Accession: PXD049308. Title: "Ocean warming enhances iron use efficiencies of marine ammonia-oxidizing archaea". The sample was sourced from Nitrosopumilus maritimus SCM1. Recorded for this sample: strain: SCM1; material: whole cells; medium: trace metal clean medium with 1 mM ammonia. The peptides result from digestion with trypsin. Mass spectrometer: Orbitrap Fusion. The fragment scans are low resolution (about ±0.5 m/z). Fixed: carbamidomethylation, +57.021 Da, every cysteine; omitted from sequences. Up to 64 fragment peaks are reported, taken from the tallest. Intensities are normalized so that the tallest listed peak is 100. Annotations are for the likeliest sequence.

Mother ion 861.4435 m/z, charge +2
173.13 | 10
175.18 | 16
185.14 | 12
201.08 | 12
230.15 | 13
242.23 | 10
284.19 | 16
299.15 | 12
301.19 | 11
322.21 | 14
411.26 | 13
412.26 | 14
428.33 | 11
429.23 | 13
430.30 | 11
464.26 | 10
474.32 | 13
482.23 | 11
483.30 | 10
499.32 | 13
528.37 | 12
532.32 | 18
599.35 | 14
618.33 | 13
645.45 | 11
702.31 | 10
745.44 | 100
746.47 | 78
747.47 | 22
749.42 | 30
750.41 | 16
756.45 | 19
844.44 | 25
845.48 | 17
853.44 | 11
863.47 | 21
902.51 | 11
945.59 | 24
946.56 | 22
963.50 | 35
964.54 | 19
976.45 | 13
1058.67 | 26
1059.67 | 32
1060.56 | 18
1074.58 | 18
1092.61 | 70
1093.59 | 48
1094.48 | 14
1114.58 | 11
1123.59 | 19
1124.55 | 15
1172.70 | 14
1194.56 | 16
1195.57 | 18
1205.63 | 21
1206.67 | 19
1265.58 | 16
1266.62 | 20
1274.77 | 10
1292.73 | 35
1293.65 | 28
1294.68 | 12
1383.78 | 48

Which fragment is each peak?
175.18 is y1 +R; 474.32 is y4 +SVL; 749.42 is y6 +CD; 963.50 is y8 +TI; 1092.61 is y9 +E; 1205.63 is y10 +I; 1292.73 is y11 +S; 201.08 is b2 +IS; 430.30 is b4 +TQ; 844.44 is y7-H2O; 1074.58 is y9-H2O; 284.19 is b3-H2O; 412.26 is b4-H2O; 499.32 is b5-H2O; 173.13 is a2; 945.59 is a9 or y8-H2O; 750.41 is y6 isotope; 964.54 is y8 isotope; 1093.59 is y9 isotope; 1206.67 is y10 isotope; 1293.65 is y11 isotope

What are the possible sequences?
ISTQSIETICDSVLR
Probability: 99%

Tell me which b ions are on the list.
b2 and b4.

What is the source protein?
UvrABC system protein A (uvrA, A9A4M2), residues 129 to 143.

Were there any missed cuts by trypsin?
Missed sites: 0.